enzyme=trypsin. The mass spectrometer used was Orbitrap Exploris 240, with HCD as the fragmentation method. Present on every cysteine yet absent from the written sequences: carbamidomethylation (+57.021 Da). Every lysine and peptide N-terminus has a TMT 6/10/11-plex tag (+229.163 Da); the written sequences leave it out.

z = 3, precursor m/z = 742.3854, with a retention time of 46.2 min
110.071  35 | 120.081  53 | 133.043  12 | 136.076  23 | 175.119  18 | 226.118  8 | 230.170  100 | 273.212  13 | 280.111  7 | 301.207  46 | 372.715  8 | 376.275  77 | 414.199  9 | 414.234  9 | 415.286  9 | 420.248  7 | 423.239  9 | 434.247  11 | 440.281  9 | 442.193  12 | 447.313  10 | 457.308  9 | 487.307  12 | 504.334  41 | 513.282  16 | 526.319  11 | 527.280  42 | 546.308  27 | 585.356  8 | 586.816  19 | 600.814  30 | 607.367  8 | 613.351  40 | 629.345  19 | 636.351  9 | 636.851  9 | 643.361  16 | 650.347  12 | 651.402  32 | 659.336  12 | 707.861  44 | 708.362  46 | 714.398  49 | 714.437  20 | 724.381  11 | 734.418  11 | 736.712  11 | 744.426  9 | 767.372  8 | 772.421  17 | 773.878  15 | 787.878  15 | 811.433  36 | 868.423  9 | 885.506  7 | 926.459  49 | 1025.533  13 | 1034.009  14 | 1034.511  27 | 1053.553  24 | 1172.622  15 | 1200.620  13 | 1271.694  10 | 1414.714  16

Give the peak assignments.
120.081,imm F
133.043,imm C(cam)
230.170,cleaved tag
273.212,a1
301.207,b1
376.275,y1
434.247,b6^2
440.281,b2-NH3
457.308,b2
487.307,y2-NH3
504.334,y2
527.280,b8^2
600.814,b9^2
650.347,b10^2
707.861,b11^2
708.362,b11^2 isotope
736.712,parent-NH3^3
787.878,b12^2
811.433,y4
926.459,y5
1025.533,y6
1053.553,b8
1172.622,a9
1200.620,b9
1414.714,b11

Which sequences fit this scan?
ARPPSEGEFVDCFQK - 0.99